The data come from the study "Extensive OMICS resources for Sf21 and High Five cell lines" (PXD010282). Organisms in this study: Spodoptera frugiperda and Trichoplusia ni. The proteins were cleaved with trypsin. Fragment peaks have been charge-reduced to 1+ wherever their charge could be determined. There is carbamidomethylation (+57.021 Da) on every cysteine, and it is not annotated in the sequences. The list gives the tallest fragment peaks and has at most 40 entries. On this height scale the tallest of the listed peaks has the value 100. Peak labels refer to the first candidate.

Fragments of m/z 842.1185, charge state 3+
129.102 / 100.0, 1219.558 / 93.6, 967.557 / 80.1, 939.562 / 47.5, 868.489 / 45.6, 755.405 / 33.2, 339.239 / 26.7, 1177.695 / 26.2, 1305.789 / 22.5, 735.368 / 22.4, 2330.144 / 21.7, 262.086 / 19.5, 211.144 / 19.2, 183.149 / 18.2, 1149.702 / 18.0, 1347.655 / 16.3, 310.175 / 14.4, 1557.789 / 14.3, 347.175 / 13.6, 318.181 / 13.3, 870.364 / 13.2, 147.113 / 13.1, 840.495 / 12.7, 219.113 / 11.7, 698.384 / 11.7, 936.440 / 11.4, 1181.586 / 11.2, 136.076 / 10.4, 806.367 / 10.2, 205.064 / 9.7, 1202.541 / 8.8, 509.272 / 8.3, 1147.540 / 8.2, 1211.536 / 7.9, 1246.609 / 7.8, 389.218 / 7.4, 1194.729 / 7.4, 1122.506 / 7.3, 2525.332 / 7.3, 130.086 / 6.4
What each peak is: y1-H2O = 129.102, y1-NH3 = 130.086, imm. Y = 136.076, y1 = 147.113, internal-PL-CO = 183.149, internal-PL = 211.144, y2 = 310.175, internal-PLK = 339.239, y4 = 509.272, b6 = 698.384, y6 = 735.368, b7 = 755.405, a8 = 840.495, b8 = 868.489, y8 = 936.440, a9 = 939.562, b9 = 967.557, y10 = 1122.506, a11 = 1149.702, b11 = 1177.695, y11-NH3 = 1202.541, y11 = 1219.558, b12 = 1305.789, y12 = 1347.655, y14 = 1557.789
Suggested sequence: RGELLEGIVPLKPADNSPEAQYK, probability 0.99
Mods: none
Elemental formula: C112H182N30O36
Error: +0.1 ppm
Intensity explained: 80%
Bond coverage: 12 of 22
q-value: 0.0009
Protein match: Nucleolar complex protein 4 homolog (LOC118262295, A0A2H1WWW0)
Taxon: Spodoptera frugiperda
Measured neutral mass: 2523.334 Da
Residues whose order the peaks leave open: R1-E6, P10-L11, A14-D15, N16-S17, P18-E19, A20-Q21